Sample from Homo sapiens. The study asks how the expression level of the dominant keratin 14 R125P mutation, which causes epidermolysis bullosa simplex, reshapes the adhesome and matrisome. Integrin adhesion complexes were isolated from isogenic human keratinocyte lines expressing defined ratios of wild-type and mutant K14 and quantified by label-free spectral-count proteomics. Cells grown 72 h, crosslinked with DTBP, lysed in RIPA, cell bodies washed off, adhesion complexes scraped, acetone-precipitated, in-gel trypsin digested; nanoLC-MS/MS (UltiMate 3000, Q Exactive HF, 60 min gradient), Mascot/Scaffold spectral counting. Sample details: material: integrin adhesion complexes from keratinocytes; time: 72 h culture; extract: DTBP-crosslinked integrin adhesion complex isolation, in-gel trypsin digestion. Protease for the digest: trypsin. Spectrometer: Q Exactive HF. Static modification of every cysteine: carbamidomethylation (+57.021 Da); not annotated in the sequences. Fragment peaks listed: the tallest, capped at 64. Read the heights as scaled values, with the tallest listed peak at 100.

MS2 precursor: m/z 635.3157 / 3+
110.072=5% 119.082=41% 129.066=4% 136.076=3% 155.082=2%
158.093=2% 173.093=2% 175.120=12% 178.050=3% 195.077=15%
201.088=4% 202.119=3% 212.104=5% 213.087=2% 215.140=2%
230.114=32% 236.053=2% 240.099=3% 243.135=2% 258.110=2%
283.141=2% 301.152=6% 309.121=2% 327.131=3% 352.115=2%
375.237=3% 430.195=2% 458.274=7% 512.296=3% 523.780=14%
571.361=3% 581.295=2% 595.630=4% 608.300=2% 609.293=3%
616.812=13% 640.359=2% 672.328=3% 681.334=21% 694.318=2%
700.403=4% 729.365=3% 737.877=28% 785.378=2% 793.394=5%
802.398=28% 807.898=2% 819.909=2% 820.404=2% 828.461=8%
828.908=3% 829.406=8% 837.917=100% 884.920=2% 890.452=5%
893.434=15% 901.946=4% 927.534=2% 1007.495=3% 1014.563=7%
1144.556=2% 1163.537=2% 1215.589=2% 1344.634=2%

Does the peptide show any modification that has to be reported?
No modifications to list.

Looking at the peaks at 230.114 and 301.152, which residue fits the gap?
The gap amounts to 71.038; the matching residue is alanine (A) at residue mass 71.037.

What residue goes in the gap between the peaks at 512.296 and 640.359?
That is a gap of 128.063, so it matches glutamine (Q) (residue mass 128.059).

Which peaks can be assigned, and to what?
175.120 → y1 +R
375.237 → y3 +SL
512.296 → y4 +H
640.359 → y5 +Q
890.452 → y7 +SY
523.780 → y8++ +R
581.295 → y9++ +D
616.812 → y10++ +A
681.334 → y11++ +E
737.877 → y12++ +I
802.398 → y13++ +E
837.917 → y14++ +A
901.946 → y15++ +Q
230.114 → b2 +TQ
301.152 → b3 +A
430.195 → b4 +E
672.328 → b6 +IE
158.093 → y1-NH3
1144.556 → y9-NH3
1215.589 → y10-NH3
608.300 → y10-NH3++
1344.634 → y11-NH3
729.365 → y12-NH3++
793.394 → y13-H2O++
828.908 → y14-H2O++
829.406 → y14-NH3++
893.434 → y15-NH3++
212.104 → b2-H2O
213.087 → b2-NH3
283.141 → b3-H2O
202.119 → a2
173.093 → internal AE-CO
201.088 → internal AE
215.140 → internal EI-CO
243.135 → internal EI
110.072 → H immonium
136.076 → Y immonium

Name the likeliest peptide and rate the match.
#1 TQAEIEADRSYQHSLR - 0.99

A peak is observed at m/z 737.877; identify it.
The signal at m/z 737.877 is annotated y12++: the last 12 residues (IEADRSYQHSLR), charge 2+.